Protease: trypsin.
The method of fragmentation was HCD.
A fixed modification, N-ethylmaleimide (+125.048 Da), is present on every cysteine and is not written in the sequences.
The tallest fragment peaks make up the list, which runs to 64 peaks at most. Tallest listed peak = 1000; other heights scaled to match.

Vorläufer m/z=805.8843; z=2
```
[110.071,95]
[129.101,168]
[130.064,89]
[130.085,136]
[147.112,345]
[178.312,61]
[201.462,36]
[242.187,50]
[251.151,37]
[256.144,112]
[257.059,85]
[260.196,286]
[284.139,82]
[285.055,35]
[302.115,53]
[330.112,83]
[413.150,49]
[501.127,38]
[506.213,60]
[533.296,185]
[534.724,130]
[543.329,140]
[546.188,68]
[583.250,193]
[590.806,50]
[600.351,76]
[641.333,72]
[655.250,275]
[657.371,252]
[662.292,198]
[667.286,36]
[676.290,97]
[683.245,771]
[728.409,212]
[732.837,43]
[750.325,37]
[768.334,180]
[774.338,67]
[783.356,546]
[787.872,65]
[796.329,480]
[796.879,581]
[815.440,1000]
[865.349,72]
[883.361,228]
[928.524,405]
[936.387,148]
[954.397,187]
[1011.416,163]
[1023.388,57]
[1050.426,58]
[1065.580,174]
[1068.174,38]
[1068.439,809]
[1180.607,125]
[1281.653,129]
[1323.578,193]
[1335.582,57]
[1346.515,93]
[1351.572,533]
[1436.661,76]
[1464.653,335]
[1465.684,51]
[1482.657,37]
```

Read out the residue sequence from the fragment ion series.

The precursor sits at m/z 805.8843 with charge 2+, so the neutral mass is 1609.754 Da.

The y ladder begins at 19.018 (water plus a proton) and is read from the C-terminus:
y1 147.112: +128.094 = K
y2 260.196: +113.084 = L/I
y4 543.329: +283.133 = a gap (could be P + W, in either order)
y5 600.351: +57.022 = G
y6 657.371: +57.020 = G
y7 728.409: +71.038 = A
y8 815.440: +87.031 = S
y9 928.524: +113.084 = L/I
y10 1065.580: +137.056 = H
y11 1180.607: +115.027 = D
y12 1281.653: +101.046 = T
Delta (MH+ - last y): 329.11 = a gap (could be C(+125.05) + T, in either order)

b ions: N-terminus first, starting mass one proton (1.007):
b2 330.112: +329.105 = a gap (could be C(+125.05) + T, in either order)
b4 546.188: +216.076 = a gap (could be D + T, or E + S, in either order)
b5 683.245: +137.057 = H
b6 796.329: +113.084 = L/I
b7 883.361: +87.032 = S
b8 954.397: +71.036 = A
b9 1011.416: +57.019 = G
b10 1068.439: +57.023 = G
b12 1351.572: +283.133 = a gap (could be P + W, in either order)
b13 1464.653: +113.081 = L/I
The gap from the last b ion to the whole peptide (MH+, less water) is 128.10, which corresponds to K

These singly charged ions give only part of the sequence: [329.105]TDHLSAGG[283.133]LK. Mass does not tell L from I, so L stands for either.

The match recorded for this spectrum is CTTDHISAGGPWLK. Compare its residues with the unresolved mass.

C(+125.05)T accounts for the 329.105 gap (calc. 329.105).
PW accounts for the 283.133 gap (calc. 283.132).
The peptide's calculated mass is 1609.756 Da.

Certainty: 0.99
Peak labels: 110.071 (Imm-H), 129.101 (y1-18), 130.085 (y1-17), 147.112 (y1), 242.187 (y2-18), 251.151 (HI internal), 256.144 (PW-28 internal), 260.196 (y2), 284.139 (PW internal), 302.115 (a2), 330.112 (b2), 413.150 (b3-18), 506.213 (b9^2), 533.296 (y10^2), 534.724 (b10^2), 543.329 (y4), 546.188 (b4), 583.250 (b11^2), 590.806 (y11^2), 600.351 (y5), 641.333 (y12^2), 655.250 (a5), 657.371 (y6), 667.286 (b12-18^2), 676.290 (b12^2), 683.245 (b5), 728.409 (y7), 732.837 (b13^2), 768.334 (a6), 796.329 (b6), 796.879 (precursor-18^2), 815.440 (y8), 865.349 (b7-18), 883.361 (b7), 928.524 (y9), 936.387 (b8-18), 954.397 (b8), 1011.416 (b9), 1050.426 (b10-18), 1065.580 (y10), 1068.439 (b10), 1180.607 (y11), 1281.653 (y12), 1323.578 (a12), 1351.572 (b12), 1436.661 (a13), 1464.653 (b13)